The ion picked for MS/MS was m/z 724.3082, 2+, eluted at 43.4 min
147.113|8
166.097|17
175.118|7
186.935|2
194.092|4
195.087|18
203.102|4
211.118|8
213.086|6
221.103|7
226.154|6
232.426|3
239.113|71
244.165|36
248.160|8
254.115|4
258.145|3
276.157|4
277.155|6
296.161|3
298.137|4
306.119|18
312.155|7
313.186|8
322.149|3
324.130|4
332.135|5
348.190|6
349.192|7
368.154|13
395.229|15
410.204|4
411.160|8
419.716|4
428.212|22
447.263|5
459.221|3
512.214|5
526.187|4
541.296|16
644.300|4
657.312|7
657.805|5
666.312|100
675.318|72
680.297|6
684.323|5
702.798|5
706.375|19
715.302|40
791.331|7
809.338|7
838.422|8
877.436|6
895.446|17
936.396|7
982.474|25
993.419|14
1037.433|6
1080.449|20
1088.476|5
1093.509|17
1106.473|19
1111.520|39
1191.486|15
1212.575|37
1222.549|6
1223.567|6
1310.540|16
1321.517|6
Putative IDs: {"HTESGPAELDS[+79.9663]PK": "99%"}
Formula: C57H91N16O26P
Theoretical neutral mass: 1446.6028 Da
Mass error: -0.7 ppm
Bonds covered: 11 of 12
Protein: protein-serine/threonine phosphatase (Ppm1b, A0A0G2K7Q5)
Organism: Rattus norvegicus
Matched peaks: 147.113 (y1+); 244.165 (y2+); 411.160 (y3+); 526.187 (y4+); 936.396 (y8+); 993.419 (y9+); 1080.449 (y10+); 1310.540 (y12+); 239.113 (b2+); 368.154 (b3+); 512.214 (b5+); 680.297 (b7+); 809.338 (b8+); 1037.433 (b10+); 226.154 (y2-H2O+); 313.186 (y3-H3PO4+); 428.212 (y4-H3PO4+); 541.296 (y5-H3PO4+); 838.422 (y8-H3PO4+); 419.716 (y8-H3PO4++); 895.446 (y9-H3PO4+); 982.474 (y10-H3PO4+); 1111.520 (y11-H3PO4+); 1191.486 (y11-H2O+); 1212.575 (y12-H3PO4+); 221.103 (b2-H2O+); 791.331 (b8-H2O+); 1106.473 (b11-H3PO4+); 211.118 (a2+); 675.318 (prec-H3PO4++); 715.302 (prec-H2O++); 298.137 (int PAE)

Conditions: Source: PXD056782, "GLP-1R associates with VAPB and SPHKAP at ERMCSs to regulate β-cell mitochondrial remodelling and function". The sample under study is from Rattus norvegicus. The sample: material: beta cell line (insulinoma cells); extract: anti-FLAG co-immunoprecipitate, on-bead tryptic digest. Protein digestion was performed with trypsin. Instrument: Q Exactive, HCD.